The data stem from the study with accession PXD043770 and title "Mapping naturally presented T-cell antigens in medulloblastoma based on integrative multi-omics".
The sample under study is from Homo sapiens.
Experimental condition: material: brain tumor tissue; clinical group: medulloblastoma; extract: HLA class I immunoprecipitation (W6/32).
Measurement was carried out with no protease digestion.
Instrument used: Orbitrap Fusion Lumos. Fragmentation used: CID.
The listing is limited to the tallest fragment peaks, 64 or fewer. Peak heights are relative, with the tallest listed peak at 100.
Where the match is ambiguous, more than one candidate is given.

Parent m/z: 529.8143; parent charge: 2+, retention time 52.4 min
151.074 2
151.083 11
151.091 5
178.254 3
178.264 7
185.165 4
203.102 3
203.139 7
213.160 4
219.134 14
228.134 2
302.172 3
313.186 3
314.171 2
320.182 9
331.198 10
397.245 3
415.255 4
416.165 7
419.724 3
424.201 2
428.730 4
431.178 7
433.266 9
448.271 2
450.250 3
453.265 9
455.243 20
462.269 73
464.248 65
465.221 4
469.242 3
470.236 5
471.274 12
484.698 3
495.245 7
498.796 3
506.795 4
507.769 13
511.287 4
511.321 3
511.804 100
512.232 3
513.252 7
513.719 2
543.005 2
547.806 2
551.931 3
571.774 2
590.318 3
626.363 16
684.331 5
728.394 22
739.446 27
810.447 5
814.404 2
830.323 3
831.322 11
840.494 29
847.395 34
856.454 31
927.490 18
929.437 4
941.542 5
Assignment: RQIEVLTTV
Confidence: 99%
PTMs: none | Formula: C46H83N13O15 | Calculated mass: 1057.6132 Da | Precursor mass error: +0.8 ppm | Intensity explained: 29% | Cleavages seen: 4 of 8 | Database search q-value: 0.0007 | Neutral mass: 1057.614 Da | Residues whose order the peaks leave open: R1-V5
Ions assigned: 219.134 [y2], 302.172 [y3-H2O], 320.182 [y3], 415.255 [y4-H2O], 433.266 [y4], 462.269 [b8-H2O 2+], 471.274 [b8 2+], 626.363 [b5], 739.446 [b6], 840.494 [b7], 941.542 [b8]
Likely interfering peptide: VIYDVSHNI, charge 2, m/z 530.28; its peaks: 213.160 [b2], 470.236 [y4], 590.318 [b5], 684.331 [y6], 814.404 [b7], 847.395 [y7]